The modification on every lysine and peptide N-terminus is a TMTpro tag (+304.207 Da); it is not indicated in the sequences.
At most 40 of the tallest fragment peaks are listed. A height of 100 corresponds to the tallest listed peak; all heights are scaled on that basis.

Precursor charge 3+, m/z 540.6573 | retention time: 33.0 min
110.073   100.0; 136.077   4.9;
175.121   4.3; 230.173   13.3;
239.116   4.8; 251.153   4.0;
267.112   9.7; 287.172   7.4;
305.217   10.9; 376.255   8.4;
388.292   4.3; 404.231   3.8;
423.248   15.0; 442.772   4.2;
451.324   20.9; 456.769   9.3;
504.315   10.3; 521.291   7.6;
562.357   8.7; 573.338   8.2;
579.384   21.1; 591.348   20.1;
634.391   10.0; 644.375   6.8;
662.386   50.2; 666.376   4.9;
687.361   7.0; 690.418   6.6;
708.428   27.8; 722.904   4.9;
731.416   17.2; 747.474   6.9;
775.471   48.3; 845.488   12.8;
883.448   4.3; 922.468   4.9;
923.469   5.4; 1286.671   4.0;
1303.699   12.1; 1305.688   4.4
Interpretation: AQSALHEQK
Confidence: 99%
PTMs: only the fixed ones
Precursor mass error: +13.1 ppm
Explained intensity: 79%
Backbone bonds with an ion: 8 of 8
Precursor neutral mass: 1618.950 Da
Order not fixed by the main ion series: none
Annotated peaks: 110.073 [Imm-H], 239.116 [internal-HE-CO], 251.153 [internal-LH], 267.112 [internal-HE], 305.217 [cleaved tag], 376.255 [b1], 423.248 [y4^2], 451.324 [y1], 456.769 [b6^2], 504.315 [b2], 521.291 [b7^2], 562.357 [y2-NH3], 573.338 [b3-H2O], 579.384 [y2], 591.348 [b3], 634.391 [a4], 644.375 [b4-H2O], 662.386 [b4], 690.418 [y3-H2O], 708.428 [y3], 747.474 [a5], 775.471 [b5], 845.488 [y4]

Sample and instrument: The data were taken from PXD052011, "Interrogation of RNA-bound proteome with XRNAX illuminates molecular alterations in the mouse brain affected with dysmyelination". Sample origin: Mus musculus. Experimental condition: material: whole brain. The digesting enzyme was trypsin. The instrument in this experiment was Q Exactive HF-X; ions were fragmented by HCD.